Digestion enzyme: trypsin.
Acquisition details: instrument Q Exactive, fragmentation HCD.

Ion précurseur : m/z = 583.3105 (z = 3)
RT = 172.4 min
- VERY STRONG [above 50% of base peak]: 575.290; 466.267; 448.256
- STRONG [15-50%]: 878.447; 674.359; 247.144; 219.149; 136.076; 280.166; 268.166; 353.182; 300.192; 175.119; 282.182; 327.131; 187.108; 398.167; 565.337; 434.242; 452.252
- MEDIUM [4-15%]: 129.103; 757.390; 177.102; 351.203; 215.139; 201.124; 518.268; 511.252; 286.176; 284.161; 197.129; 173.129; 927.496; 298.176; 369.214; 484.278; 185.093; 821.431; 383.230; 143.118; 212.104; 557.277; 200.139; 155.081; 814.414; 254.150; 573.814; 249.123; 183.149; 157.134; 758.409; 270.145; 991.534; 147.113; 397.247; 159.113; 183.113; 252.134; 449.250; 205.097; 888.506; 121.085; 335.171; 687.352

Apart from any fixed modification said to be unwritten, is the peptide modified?
No.

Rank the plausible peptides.
1. VFIPNDAIGFVGTNQR - 99%

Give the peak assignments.
175.119 -> y1+, 518.268 -> y4+, 575.290 -> y5+, 674.359 -> y6+, 821.431 -> y7+, 878.447 -> y8+, 991.534 -> y9+, 247.144 -> b2+, 757.390 -> b7+, 927.496 -> b9+, 557.277 -> y5-H2O+, 219.149 -> a2+, 327.131 -> internal PND, 398.167 -> internal PNDA, 511.252 -> internal PNDAI

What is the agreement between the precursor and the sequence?
That is an error of +2.5 ppm, since the calculated m/z is 583.3090.

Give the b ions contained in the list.
b2, b7 and b9.

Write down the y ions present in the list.
y1, y4, y5, y6, y7, y8 and y9.